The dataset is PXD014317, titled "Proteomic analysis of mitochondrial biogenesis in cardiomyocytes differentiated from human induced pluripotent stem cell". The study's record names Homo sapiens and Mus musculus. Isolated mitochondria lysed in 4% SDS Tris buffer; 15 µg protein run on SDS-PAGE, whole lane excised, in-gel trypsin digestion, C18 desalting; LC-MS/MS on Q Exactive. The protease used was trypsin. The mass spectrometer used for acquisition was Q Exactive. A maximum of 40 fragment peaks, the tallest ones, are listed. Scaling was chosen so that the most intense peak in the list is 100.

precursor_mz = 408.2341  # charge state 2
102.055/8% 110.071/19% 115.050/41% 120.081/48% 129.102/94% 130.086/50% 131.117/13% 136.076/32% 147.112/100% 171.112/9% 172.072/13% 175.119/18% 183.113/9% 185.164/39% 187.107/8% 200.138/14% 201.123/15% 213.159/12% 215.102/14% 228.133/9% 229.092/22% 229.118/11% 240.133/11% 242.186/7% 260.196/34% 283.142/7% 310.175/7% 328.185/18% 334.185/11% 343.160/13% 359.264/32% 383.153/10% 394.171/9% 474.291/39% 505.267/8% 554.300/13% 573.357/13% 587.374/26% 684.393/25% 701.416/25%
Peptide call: GGNLDVLK (99%)
Monoisotopic mass: 814.4549 Da
Precursor mass error: -1.5 ppm
Bonds covered: 6 of 7
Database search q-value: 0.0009
Protein: Ankyrin repeat domain-containing protein 1 (ANKRD1, Q15327)
Precursor neutral mass: 814.454 Da
Ions assigned: {"147.112": "y1", "260.196": "y2", "359.264": "y3", "474.291": "y4", "587.374": "y5", "701.416": "y6", "115.050": "b2", "229.092": "b3", "129.102": "y1-18", "130.086": "y1-17", "242.186": "y2-18", "684.393": "y6-17", "172.072": "GN internal", "185.164": "VL-28 internal", "187.107": "DV-28 internal", "200.138": "NL-28 internal", "201.123": "LD-28 internal", "213.159": "VL internal", "215.102": "DV internal", "228.133": "NL internal", "229.118": "LD internal", "328.185": "LDV internal", "343.160": "NLD internal"}